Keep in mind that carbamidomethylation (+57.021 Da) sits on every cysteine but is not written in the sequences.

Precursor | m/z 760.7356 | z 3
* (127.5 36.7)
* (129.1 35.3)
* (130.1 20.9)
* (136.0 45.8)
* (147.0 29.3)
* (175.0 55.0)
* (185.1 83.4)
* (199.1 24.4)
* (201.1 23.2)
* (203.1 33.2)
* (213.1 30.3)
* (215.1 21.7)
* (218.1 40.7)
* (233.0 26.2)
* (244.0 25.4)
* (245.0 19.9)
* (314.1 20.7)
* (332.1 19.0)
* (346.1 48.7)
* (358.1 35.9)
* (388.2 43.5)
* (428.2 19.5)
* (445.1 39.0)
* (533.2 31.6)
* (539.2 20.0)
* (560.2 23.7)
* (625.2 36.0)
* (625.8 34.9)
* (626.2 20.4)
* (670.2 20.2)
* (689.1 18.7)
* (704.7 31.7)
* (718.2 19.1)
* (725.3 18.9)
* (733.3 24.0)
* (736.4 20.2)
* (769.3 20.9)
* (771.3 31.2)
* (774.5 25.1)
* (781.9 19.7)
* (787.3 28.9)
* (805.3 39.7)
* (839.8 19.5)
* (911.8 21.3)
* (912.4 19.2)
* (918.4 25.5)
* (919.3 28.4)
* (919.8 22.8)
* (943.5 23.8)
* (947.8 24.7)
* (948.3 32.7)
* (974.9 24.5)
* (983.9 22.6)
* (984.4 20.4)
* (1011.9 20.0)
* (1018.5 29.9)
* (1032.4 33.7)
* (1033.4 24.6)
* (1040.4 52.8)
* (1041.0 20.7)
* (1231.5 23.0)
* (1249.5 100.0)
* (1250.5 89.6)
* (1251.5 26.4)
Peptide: LVYSLIEGGVPSFFTHSIDAK
Assignment confidence: firm, 99%
Other candidates: -
Mods: none | Molecular formula: C107H162N24O31 | Precursor error: +0.5 ppm | Matched intensity: 40% | Bond coverage: 9 of 20 | From protein: Glutaredoxin (Tery_0356, Q119J9) | Residues: 352-372 | Residues whose order the peaks leave open: L1-V2, Y3-V10, P11-F13, S17-I18
Peak assignments:
| m/z | ion |
|---|---|
| 129.1 | y1-18 |
| 136.0 | imm Y |
| 147.0 | y1 |
| 185.1 | a2 |
| 201.1 | y2-17 |
| 213.1 | b2 |
| 218.1 | y2 |
| 358.1 | b3-18 |
| 428.2 | y4-18 |
| 533.2 | y5 |
| 625.2 | y11^2 |
| 670.2 | y6 |
| 771.3 | y7 |
| 787.3 | y15-18^2 |
| 918.4 | y8 |
| 974.9 | b18^2 |
| 1032.4 | b19^2 |
| 1231.5 | y11-18 |
| 1249.5 | y11 |
| 1250.5 | y11 M+1 |

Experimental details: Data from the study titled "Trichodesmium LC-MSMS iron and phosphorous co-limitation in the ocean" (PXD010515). Material from Trichodesmium erythraeum IMS101 was analysed. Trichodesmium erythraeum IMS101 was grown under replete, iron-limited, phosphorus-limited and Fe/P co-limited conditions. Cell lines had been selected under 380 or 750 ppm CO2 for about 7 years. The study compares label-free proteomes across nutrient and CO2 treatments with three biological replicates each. Recorded for this sample: strain: IMS101. Proteins were cut into peptides with trypsin. Recorded on Orbitrap Fusion. Fragment m/z values are accurate only to about 0.5.